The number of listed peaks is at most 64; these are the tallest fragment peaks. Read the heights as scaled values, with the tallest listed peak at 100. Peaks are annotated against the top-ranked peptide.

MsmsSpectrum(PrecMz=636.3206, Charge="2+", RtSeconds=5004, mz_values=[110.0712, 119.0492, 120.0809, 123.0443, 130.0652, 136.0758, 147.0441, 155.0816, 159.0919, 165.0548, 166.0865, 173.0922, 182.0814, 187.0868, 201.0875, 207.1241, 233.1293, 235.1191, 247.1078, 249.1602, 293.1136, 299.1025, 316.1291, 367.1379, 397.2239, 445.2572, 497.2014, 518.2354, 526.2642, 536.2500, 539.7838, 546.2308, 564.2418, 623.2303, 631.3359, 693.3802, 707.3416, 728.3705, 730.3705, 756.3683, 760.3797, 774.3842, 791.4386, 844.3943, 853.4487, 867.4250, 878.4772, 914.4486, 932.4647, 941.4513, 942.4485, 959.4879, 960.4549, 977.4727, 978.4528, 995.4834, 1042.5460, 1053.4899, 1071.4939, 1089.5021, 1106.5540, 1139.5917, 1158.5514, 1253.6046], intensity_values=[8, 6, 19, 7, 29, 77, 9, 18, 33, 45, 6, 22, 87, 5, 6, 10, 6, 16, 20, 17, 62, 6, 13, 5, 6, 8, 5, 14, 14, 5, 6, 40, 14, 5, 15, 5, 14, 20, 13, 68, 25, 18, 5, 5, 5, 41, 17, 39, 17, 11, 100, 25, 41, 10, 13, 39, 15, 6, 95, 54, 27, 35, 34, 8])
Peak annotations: y1 = 166.09, y5 = 730.37, y6 = 867.43, y7 = 995.48, y8 = 1158.55, b7 = 959.49, b8 = 1106.55, y7-17 = 978.45, b7-17 = 942.45, a2 = 249.16, immonium H = 110.07, immonium F = 120.08, immonium Y = 136.08
Proposed peptide: IYQHRFNFF [very high, 99%]
Modifications: none; Precursor error: +1.5 ppm; Matched intensity: 28%; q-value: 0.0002; Taxon: Homo sapiens; Residues the ladder does not order: R5-N7
Probably co-isolated: EAEPHPLWEY [z=2] - y1 = 182.08, b2 = 201.09, y3 = 497.20, b5 = 564.24, y5 = 707.34, b7 = 774.38, y6 = 844.39, y7 = 941.45, b8 = 960.45, b9 = 1089.50

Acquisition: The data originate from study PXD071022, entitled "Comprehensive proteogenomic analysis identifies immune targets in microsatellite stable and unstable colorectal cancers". Species of origin: Homo sapiens. Conditions of this sample: material: primary tumor tissue (large intestine); clinical group: colorectal adenocarcinoma; extract: HLA class I peptides (W6/32 immunoprecipitation). Which protease was used? None; the peptides were measured undigested. The instrument in this experiment was Orbitrap Ascend.